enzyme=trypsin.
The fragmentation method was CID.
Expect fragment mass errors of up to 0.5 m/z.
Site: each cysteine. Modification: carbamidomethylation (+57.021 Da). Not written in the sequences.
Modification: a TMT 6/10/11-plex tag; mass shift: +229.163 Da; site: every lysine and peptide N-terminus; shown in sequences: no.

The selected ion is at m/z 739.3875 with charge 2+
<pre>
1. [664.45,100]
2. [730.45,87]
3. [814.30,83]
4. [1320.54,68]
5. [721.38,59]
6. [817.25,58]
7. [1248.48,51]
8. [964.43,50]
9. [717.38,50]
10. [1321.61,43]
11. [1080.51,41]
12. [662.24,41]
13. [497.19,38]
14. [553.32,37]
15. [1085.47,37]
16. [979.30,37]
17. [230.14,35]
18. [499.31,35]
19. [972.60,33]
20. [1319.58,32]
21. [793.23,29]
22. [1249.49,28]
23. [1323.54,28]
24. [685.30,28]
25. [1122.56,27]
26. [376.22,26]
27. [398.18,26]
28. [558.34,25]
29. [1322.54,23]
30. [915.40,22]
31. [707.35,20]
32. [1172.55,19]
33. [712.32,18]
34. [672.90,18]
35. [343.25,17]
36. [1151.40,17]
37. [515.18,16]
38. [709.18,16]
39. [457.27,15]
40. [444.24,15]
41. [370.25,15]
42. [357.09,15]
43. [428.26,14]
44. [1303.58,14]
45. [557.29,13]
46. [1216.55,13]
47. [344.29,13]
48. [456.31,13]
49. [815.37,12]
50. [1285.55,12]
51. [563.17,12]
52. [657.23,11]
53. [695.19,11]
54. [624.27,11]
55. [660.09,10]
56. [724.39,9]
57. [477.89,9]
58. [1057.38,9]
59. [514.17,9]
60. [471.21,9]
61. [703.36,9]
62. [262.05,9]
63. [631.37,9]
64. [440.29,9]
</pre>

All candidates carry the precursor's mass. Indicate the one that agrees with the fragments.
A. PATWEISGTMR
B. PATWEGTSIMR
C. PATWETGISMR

C, PATWETGISMR.

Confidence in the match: very strong
Explained peaks: 563.17 [y5], 664.45 [y6], 793.23 [y7], 979.30 [y8], 1080.51 [y9], 1151.40 [y10], 398.18 [b2], 499.31 [b3], 685.30 [b4], 814.30 [b5], 915.40 [b6], 972.60 [b7], 1085.47 [b8], 1172.55 [b9], 1303.58 [b10], 1285.55 [b10-18], 370.25 [a2], 471.21 [a3], 657.23 [a4], 730.45 [p-18^2+], 815.37 [b5 isotope]